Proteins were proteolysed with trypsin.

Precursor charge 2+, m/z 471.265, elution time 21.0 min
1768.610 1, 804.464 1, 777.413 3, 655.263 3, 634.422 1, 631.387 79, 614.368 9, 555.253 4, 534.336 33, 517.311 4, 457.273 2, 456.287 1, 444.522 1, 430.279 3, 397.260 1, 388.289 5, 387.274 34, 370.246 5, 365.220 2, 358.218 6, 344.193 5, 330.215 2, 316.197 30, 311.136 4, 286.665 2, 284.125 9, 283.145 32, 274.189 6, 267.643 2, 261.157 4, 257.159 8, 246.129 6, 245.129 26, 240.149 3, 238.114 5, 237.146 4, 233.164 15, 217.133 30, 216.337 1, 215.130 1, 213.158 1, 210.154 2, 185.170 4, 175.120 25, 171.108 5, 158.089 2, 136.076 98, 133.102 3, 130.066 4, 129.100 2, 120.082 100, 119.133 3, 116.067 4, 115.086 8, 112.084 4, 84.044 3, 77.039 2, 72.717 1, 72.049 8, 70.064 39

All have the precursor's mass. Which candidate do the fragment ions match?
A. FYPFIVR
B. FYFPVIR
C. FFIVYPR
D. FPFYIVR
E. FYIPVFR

A fits best.

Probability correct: 0.99
Matched peaks: 70.06 imm P, 112.08 imm R-NH3, 120.08 imm F, 136.08 imm Y, 158.09 y1-NH3, 175.12 y1, 213.16 int. IV, 217.13 int. PF-CO, 233.16 int. FI-CO, 245.13 int. PF, 246.13 int. PF iso1, 257.16 y2-NH3, 261.16 int. FI, 274.19 y2, 283.15 a2, 311.14 b2, 316.20 y5(2+), 370.25 y3-NH3, 387.27 y3, 457.27 int. PFIV, 517.31 y4-NH3, 534.34 y4, 555.25 b4, 614.37 y5-NH3, 631.39 y5, 777.41 y6-NH3